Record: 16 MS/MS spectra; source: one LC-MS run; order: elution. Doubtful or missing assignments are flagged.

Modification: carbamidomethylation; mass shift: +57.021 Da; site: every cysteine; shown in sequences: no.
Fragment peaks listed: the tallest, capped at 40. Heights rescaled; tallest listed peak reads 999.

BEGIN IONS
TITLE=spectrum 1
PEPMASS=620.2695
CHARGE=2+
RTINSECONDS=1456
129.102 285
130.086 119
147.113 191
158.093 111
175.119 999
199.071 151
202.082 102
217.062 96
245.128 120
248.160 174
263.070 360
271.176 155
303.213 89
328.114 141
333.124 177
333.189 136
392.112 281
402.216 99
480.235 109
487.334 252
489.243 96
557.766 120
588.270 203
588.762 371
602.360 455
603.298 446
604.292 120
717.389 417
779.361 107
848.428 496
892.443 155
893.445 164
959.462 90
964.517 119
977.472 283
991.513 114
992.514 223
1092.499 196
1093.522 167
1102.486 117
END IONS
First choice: M[Oxidation]DEMDDALKR (near certain, 99%)
Fragment assignments: y1 at 175.119; y7 at 848.428; y5 at 602.360; y6 at 717.389; b2 at 263.070; y8 at 977.472; b3 at 392.112; y4 at 487.334; precursor-64(2+) at 588.270; y9 at 1092.499; b2-64 at 199.071; b3-64 at 328.114; y1-17 at 158.093; y8-18(2+) at 480.235; y8(2+) at 489.243; y8-18 at 959.462; y2 at 303.213

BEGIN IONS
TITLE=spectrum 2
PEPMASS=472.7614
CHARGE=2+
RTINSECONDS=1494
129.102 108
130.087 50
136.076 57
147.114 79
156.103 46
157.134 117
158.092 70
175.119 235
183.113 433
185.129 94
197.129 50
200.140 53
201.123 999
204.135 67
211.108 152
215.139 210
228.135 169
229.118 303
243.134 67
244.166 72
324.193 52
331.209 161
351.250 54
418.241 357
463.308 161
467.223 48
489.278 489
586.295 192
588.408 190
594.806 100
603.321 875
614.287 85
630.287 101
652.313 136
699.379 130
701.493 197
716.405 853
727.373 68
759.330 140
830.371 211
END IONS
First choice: EVLNASGVR (near certain, 99%)
Fragment assignments: a2 at 201.123; y6 at 603.321; y7 at 716.405; y5 at 489.278; y4 at 418.241; b2 at 229.118; y1 at 175.119; y6-17 at 586.295; LN internal at 228.135; y3 at 331.209; b2-18 at 211.108; y7-17 at 699.379; y1-17 at 158.092; LN-28 internal at 200.140; b3-18 at 324.193
Likely co-fragmented peptide: IAEYYER, 2+, precursor 472.23. Ions: b2 at 185.129; y3 at 467.223; y4 at 630.287; y5 at 759.330; y6 at 830.371

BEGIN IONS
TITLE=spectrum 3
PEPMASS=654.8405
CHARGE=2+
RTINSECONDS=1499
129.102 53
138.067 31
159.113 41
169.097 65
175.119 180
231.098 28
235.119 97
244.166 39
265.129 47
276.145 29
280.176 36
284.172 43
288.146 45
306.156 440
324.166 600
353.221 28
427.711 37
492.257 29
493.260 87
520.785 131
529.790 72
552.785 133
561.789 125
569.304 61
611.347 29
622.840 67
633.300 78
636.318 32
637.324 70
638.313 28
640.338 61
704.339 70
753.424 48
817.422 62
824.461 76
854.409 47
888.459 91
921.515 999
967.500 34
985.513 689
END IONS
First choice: SVHPAIAPM[Oxidation]VDR (near certain, 99%)
Fragment assignments: y9-64 at 921.515; y9 at 985.513; b3 at 324.166; b3-18 at 306.156; y1 at 175.119; y10-18(2+) at 552.785; y10(2+) at 561.789; HP internal at 235.119; y8 at 888.459; y9(2+) at 493.260; y5 at 633.300; y8-64 at 824.461; y10-64(2+) at 529.790; y6 at 704.339; precursor-64(2+) at 622.840; b2-18 at 169.097; y7 at 817.422; y6-64 at 640.338; y5-64 at 569.304; y7-64 at 753.424; a2 at 159.113; y9-18 at 967.500; b5 at 492.257

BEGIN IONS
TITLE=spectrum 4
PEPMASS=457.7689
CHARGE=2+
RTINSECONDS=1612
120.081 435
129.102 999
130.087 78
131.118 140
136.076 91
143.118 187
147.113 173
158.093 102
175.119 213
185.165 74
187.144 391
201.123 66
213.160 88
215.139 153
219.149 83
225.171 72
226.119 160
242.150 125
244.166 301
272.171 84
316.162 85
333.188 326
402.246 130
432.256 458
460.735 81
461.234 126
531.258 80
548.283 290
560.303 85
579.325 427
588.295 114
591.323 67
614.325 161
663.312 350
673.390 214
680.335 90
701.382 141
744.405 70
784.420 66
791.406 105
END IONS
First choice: LQIVNEAK (very likely, 90%)
Fragment assignments: y1-18 at 129.102; y6 at 673.390; y1 at 147.113; y4 at 461.234; b2 at 242.150; y5 at 560.303; y1-17 at 130.087; y7-17 at 784.420; y2-17 at 201.123
Likely co-fragmented peptide: RLYDDKFVTGR, 3+, precursor 457.25. Ions: y1 at 175.119; y3 at 333.188; y4 at 432.256; b4 at 548.283; y5 at 579.325; b5 at 663.312; b6 at 791.406

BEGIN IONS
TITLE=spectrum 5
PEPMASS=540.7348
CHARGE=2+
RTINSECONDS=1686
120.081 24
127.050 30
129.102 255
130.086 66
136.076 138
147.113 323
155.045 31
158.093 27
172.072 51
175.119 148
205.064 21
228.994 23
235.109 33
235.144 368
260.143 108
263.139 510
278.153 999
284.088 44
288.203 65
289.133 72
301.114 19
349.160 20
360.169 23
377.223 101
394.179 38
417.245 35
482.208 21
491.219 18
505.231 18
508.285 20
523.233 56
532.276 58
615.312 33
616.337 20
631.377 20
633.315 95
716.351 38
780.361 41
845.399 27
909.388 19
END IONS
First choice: GNEM[Oxidation]TDELR (near certain, 99%)
Fragment assignments: y1 at 175.119; y5 at 633.315; y2 at 288.203; y4 at 532.276; b2 at 172.072; b3-17 at 284.088; y6 at 780.361; y3 at 417.245; y5-18 at 615.312; b2-17 at 155.045; y7-64 at 845.399; y1-17 at 158.093; b3 at 301.114; y7 at 909.388

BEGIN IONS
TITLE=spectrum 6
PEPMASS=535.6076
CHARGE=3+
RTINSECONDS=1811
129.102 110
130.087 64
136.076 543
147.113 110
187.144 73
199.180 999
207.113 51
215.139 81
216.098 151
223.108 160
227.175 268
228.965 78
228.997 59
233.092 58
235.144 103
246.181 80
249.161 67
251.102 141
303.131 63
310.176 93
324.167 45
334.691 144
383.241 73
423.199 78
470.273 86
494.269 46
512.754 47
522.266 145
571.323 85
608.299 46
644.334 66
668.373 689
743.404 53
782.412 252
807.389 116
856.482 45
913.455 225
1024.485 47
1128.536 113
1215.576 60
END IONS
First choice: LIYSSQMNPTSHVK (near certain, 99%)
Fragment assignments: a2 at 199.180; y6 at 668.373; immonium Y at 136.076; b2 at 227.175; y7 at 782.412; y8 at 913.455; YS-28 internal at 223.108; SQ internal at 216.098; PTSHV internal at 522.266; y6(2+) at 334.691; YS internal at 251.102; y10 at 1128.536; y1-18 at 129.102; y1 at 147.113; y4 at 470.273; y5 at 571.323; y2 at 246.181; PTSH internal at 423.199; y3 at 383.241; y1-17 at 130.087; SSQ internal at 303.131; y11 at 1215.576; YS-18 internal at 233.092; y9-17 at 1024.485; y9-17(2+) at 512.754; y11(2+) at 608.299; SHV internal at 324.167

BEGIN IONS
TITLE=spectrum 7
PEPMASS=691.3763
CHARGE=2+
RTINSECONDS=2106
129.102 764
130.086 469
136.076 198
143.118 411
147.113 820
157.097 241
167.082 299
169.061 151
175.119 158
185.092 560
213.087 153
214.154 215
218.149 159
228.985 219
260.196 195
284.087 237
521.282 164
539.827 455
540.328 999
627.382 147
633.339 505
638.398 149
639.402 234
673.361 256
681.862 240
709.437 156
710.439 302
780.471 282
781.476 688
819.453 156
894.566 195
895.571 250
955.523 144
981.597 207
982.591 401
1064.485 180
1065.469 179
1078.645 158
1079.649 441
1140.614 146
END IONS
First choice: QINAGVYVFDKK (likely, 65%); alternatively LDENFEIIFLK selected as M+1 (long shot, 5%); alternatively something unlisted (long shot, 30%)
Another sequence also explains some of the peaks.
Fragment assignments, taking the likeliest candidate: y1 at 147.113; y1-18 at 129.102; y1-17 at 130.086; a2 at 214.154; immonium Y at 136.076; y10 at 1140.614; y8 at 955.523

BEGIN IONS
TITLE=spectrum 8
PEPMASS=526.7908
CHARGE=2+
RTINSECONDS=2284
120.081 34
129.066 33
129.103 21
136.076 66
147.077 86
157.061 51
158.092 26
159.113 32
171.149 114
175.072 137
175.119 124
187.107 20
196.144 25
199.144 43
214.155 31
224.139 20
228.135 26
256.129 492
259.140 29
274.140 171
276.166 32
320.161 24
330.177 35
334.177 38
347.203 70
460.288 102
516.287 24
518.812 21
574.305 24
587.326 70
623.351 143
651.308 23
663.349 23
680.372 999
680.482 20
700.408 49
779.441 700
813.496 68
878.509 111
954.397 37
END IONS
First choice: SSVVGYLATR (near certain, 99%)
Fragment assignments: y6 at 680.372; y7 at 779.441; b3-18 at 256.129; b3 at 274.140; y5 at 623.351; b2 at 175.072; y1 at 175.119; VV-28 internal at 171.149; y8 at 878.509; y4 at 460.288; a2 at 147.077; y3 at 347.203; immonium Y at 136.076; b2-18 at 157.061; VV internal at 199.144; GYL internal at 334.177; y3-17 at 330.177; SV-28 internal at 159.113; y2 at 276.166; y2-17 at 259.140; y1-17 at 158.092; VGY internal at 320.161; y6-17 at 663.349; SV internal at 187.107

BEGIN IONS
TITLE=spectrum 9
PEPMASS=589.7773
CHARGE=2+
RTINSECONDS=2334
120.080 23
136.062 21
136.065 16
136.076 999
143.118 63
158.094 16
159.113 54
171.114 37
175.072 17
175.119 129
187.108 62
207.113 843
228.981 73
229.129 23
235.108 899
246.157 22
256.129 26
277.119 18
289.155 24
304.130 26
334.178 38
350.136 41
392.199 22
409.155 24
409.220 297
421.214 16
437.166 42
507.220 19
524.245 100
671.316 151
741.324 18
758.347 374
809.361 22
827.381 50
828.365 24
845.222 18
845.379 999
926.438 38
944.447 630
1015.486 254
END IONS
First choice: YAVSSFDYAR (near certain, 99%)
Fragment assignments: immonium Y at 136.076; y7 at 845.379; b2 at 235.108; a2 at 207.113; y8 at 944.447; y6 at 758.347; y3 at 409.220; y9 at 1015.486; y5 at 671.316; y1 at 175.119; y4 at 524.245; AV-28 internal at 143.118; VS internal at 187.108; VS-28 internal at 159.113; SSFD internal at 437.166; SFD internal at 350.136; b3 at 334.178; y8-18 at 926.438; AV internal at 171.114; immonium F at 120.080; y2-17 at 229.129; y2 at 246.157; y4-17 at 507.220; y6-17 at 741.324; SS internal at 175.072; y1-17 at 158.094

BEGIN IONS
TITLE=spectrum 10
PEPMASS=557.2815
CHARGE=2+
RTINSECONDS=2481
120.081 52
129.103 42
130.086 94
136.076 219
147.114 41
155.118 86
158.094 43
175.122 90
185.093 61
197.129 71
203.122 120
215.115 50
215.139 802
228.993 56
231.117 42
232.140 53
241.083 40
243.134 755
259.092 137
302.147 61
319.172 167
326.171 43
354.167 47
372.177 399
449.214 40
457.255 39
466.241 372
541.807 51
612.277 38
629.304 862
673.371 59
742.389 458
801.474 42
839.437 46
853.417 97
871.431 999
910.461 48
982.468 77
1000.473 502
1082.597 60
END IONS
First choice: IEEIYFSGR (near certain, 99%)
Fragment assignments: y7 at 871.431; y5 at 629.304; a2 at 215.139; b2 at 243.134; y8 at 1000.473; y6 at 742.389; b3 at 372.177; y4 at 466.241; immonium Y at 136.076; y3 at 319.172; EE internal at 259.092; y7-18 at 853.417; y8-18 at 982.468; y3-17 at 302.147; y2 at 232.140; immonium F at 120.081; y2-17 at 215.115; b3-18 at 354.167; y1-17 at 158.094; EE-18 internal at 241.083; y4-17 at 449.214; y5-17 at 612.277

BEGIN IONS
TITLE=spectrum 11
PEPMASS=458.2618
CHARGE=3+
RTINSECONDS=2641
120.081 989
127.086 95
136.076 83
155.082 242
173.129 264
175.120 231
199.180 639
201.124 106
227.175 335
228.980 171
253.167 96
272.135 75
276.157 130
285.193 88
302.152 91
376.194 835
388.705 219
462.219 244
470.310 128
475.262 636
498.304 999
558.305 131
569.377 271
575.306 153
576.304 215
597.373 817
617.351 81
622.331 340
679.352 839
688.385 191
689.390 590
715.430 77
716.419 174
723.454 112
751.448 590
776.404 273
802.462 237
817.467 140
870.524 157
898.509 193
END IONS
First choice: LRVEVPGFVSNR (near certain, 99%)
Fragment assignments: b4 at 498.304; immonium F at 120.081; y6 at 679.352; y3 at 376.194; b5 at 597.373; y4 at 475.262; b7 at 751.448; y5 at 622.331; y7 at 776.404; a5 at 569.377; PG internal at 155.082; y1 at 175.120; y7(2+) at 388.705; b8 at 898.509; a8 at 870.524; a4 at 470.310; a7 at 723.454; b2-17 at 253.167; b2-17(2+) at 127.086; PGF internal at 302.152; y2-17 at 272.135

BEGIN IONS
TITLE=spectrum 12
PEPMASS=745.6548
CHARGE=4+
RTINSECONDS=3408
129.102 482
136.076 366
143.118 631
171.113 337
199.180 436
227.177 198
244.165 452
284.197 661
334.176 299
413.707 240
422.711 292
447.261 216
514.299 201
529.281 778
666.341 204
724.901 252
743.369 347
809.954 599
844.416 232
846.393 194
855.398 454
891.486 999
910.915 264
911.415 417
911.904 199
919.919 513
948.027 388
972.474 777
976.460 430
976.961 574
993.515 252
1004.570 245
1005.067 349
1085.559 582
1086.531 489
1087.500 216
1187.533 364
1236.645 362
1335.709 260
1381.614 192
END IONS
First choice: KAGGSINDTQLIYGIIVDKEVVHPGMPK (near certain, 99%)
Fragment assignments: y16(2+) at 891.486; y5 at 529.281; b10 at 972.474; GII internal at 284.197; GI-28 internal at 143.118; y15(2+) at 809.954; b11 at 1085.559; y1-18 at 129.102; y2 at 244.165; LI-28 internal at 199.180; y17(2+) at 948.027; immonium Y at 136.076; y11 at 1236.645; y18(2+) iso1 at 1005.067; b8 at 743.369; GI internal at 171.113; IYG internal at 334.176; b9(2+) at 422.711; y12 at 1335.709; y9 at 993.515; y13(2+) at 724.901; y18(2+) at 1004.570; b9-18(2+) at 413.707; b9 at 844.416; LIYG internal at 447.261; y6 at 666.341; b6 at 514.299; LI internal at 227.177

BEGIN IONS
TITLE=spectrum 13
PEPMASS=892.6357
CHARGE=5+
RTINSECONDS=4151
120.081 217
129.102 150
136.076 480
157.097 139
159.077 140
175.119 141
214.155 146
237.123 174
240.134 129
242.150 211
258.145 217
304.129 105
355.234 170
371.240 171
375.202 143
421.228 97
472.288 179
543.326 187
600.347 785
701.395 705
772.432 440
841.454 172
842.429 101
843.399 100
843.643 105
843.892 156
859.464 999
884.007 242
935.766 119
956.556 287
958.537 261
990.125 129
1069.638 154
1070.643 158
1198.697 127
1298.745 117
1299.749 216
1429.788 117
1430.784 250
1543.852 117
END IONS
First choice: VGTYYGCQMLRPEQIMGFESAYKPHSLEDLVSATGATPVR (very likely, 90%)
Fragment assignments: y9 at 859.464; y6 at 600.347; y7 at 701.395; immonium Y at 136.076; y8 at 772.432; y10 at 958.537; b3 at 258.145; immonium F at 120.081; y5 at 543.326; y4 at 472.288; y9-18 at 841.454; y3 at 371.240; a2 at 129.102; y1 at 175.119; GT internal at 159.077; b2 at 157.097; b3-18 at 240.134; y9-17 at 842.429; y9-18(2+) at 421.228
Likely co-fragmented peptide: QLIMTQIALEQVQLR, 2+, precursor 892.51. Ions: b2 at 242.150; b3 at 355.234; y8 at 956.556; y9 at 1069.638; y11 at 1298.745; y12 at 1429.788

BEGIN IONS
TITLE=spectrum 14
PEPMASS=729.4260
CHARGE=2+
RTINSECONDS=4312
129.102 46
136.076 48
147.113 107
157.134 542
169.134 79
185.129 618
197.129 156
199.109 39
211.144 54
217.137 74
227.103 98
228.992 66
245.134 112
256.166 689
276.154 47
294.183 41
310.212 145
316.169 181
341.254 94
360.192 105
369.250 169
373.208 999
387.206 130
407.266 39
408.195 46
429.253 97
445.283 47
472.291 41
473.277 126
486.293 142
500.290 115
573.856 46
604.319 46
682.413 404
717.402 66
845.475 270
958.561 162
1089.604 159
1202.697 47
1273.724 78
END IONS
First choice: AIALMLYPVIPEK (near certain, 99%)
Fragment assignments: y3 at 373.208; b3 at 256.166; b2 at 185.129; a2 at 157.134; y6 at 682.413; y7 at 845.475; ALM internal at 316.169; b4 at 369.250; y8 at 958.561; y9 at 1089.604; PV internal at 197.129; PVI internal at 310.212; y4 at 486.293; LYPV internal at 473.277; b5 at 500.290; LM internal at 245.134; y1 at 147.113; YPV internal at 360.192; PE internal at 227.103; IALM internal at 429.253; a4 at 341.254; PV-28 internal at 169.134; y11 at 1273.724; LM-28 internal at 217.137; IP internal at 211.144; immonium Y at 136.076; y2 at 276.154; MLY internal at 408.195; y1-18 at 129.102; PVIP internal at 407.266; PE-28 internal at 199.109

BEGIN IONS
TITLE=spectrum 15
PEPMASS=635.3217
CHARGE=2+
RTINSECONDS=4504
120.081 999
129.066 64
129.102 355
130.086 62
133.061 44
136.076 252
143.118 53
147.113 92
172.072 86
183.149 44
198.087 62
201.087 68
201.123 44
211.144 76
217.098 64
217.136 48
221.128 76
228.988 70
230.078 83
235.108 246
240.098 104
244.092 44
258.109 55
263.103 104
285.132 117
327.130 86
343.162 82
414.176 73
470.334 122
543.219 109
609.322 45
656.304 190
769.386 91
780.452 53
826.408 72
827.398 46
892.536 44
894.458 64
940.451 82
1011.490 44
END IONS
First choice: DFLDAVTVDFK (very likely, 90%)
Fragment assignments: immonium F at 120.081; y1-18 at 129.102; a2 at 235.108; b2 at 263.103; y1 at 147.113; y8 at 894.458; y1-17 at 130.086; y5 at 609.322

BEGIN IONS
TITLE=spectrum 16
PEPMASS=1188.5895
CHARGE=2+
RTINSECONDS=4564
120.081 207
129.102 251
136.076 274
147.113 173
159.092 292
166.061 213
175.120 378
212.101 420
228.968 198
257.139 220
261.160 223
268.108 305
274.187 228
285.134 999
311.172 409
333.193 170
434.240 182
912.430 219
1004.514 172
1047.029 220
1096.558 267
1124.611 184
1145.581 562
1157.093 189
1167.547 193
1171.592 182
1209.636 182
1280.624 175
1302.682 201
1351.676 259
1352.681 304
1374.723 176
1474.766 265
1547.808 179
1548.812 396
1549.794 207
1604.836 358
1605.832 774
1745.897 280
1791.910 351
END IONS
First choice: FHPNVTQDEVIALSMIM[Oxidation]TWK (toss-up, 45%); alternatively FHPNVTQDEVIALSM[Oxidation]IMTWK (toss-up, 40%)
The doubt is over which residue is modified.
Fragment assignments, taking the likeliest candidate: b2 at 285.134; PNV internal at 311.172; b12 iso1 at 1352.681; immonium W at 159.092; y9 at 1096.558; b12 at 1351.676; y1-18 at 129.102; a2 at 257.139; y7 at 912.430; immonium F at 120.081; b10 at 1167.547; y3 at 434.240; y10 at 1209.636; b11 at 1280.624; y1 at 147.113; y2 at 333.193

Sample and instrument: Sample details: organism: Metallosphaera javensis; material: whole cells; treatment: none (host monoculture). Proteolysis: trypsin. MS2 spectra: HCD, acquired on Orbitrap Exploris 480.